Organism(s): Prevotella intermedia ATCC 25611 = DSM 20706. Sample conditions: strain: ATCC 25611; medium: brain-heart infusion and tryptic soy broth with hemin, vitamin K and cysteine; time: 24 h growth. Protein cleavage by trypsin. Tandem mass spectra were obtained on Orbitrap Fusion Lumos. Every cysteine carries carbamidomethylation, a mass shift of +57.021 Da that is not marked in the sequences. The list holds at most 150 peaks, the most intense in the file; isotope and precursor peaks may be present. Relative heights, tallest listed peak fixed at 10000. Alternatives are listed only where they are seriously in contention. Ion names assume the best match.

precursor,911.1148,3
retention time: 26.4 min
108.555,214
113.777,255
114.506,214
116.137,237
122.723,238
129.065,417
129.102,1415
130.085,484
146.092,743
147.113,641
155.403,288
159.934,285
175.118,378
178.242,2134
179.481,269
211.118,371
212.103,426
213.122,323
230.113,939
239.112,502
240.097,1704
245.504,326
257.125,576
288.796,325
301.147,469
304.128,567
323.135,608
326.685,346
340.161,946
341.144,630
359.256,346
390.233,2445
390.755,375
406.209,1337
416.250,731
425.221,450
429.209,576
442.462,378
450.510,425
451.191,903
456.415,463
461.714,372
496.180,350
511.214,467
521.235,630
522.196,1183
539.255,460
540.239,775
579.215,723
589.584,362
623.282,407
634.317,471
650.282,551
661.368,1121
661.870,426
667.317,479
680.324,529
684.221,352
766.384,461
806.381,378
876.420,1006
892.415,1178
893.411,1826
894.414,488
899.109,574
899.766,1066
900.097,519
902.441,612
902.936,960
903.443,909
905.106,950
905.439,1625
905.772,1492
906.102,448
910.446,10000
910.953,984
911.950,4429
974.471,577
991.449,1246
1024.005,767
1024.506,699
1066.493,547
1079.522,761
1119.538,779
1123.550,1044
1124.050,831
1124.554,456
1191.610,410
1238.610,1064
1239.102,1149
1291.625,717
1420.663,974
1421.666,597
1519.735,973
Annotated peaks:
129.102 y1-H2O
130.085 y1-NH3
147.113 y1
239.112 b2-H2O
240.097 b2-NH3
257.125 b2
301.147 int TQA
340.161 b3-H2O
341.144 b3-NH3
406.209 y3
429.209 int QTQA
521.235 y4
539.255 b5-H2O
540.239 b5-NH3
634.317 y5
667.317 b6-H2O
766.384 b7-H2O
876.420 y8
905.106 p-H2O+++
905.439 p-H2O+++ M+1
905.772 p-H2O+++ M+2
906.102 p-H2O+++ M+3
974.471 y18++
991.449 y9
1024.005 y19++
1024.506 y19++ M+1
1066.493 b10-H2O
1079.522 y20-NH3++
1119.538 y10
1123.550 y21++
1124.050 y21++ M+1
1124.554 y21++ M+2
1291.625 y12
1420.663 y13
1421.666 y13 M+1
1519.735 y14
Call: QQTQAQVDNAKVETAKDANGLDCVK
How sure: 99%
Formula: C111H187N35O43S; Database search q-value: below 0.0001